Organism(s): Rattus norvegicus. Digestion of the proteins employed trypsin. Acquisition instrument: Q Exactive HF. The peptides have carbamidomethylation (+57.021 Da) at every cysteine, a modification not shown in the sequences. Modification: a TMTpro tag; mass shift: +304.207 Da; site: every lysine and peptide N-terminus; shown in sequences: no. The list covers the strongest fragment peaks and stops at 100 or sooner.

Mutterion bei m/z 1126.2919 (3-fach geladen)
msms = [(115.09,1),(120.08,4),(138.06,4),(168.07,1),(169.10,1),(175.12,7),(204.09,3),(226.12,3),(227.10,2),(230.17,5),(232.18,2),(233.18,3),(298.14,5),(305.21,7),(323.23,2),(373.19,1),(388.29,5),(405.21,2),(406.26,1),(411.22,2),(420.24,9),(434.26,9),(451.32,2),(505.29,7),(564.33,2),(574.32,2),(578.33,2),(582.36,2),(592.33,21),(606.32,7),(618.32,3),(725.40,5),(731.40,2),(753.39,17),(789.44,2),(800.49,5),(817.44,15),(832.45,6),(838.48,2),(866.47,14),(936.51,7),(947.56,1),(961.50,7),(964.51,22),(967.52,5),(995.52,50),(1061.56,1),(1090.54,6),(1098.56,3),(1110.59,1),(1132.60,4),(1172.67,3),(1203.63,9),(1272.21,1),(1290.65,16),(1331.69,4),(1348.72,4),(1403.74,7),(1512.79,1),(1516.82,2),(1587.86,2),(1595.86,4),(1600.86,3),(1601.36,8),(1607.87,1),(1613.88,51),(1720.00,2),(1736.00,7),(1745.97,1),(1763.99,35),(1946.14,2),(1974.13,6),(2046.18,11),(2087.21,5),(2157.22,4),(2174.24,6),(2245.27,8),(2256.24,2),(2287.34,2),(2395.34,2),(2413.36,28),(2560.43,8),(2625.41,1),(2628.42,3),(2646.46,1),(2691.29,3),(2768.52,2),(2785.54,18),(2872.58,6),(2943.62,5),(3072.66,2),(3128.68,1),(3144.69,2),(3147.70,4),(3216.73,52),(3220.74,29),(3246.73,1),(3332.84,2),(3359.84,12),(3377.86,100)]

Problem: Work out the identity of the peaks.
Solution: 175.12 is y1; 405.21 is y3; 618.32 is y5; 731.40 is y6; 832.45 is y7; 961.50 is y8; 1090.54 is y9; 1290.65 is y11; 1403.74 is y12; 1516.82 is y13; 1613.88 is y14; 2046.18 is y15; 2245.27 is y17; 2413.36 is y19; 2560.43 is y20; 2785.54 is y22; 2872.58 is y23; 2943.62 is y24; 434.26 is b1; 505.29 is b2; 592.33 is b3; 817.44 is b5; 964.51 is b6; 1061.56 is b7; 1132.60 is b8; 1203.63 is b9; 1331.69 is b10; 1763.99 is b11; 1974.13 is b13; 2087.21 is b14; 2174.24 is b15; 2287.34 is b16; 2646.46 is b19; 1595.86 is y14-18; 2395.34 is y19-18; 1272.21 is y20-17^2+; 2768.52 is y22-17; 574.32 is b3-18; 1745.97 is b11-18; 2157.22 is b15-17; 406.26 is a1; 564.33 is a3; 789.44 is a5; 936.51 is a6; 1736.00 is a11; 1946.14 is a13; 169.10 is int PA; 226.12 is int PQ; 373.19 is int PQF; 800.49 is int PAAQK; 120.08 is F immonium; 305.21 is tag ion

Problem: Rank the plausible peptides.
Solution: EASPQFPAAQKPLLSLEETLNVTER (confidence 99%)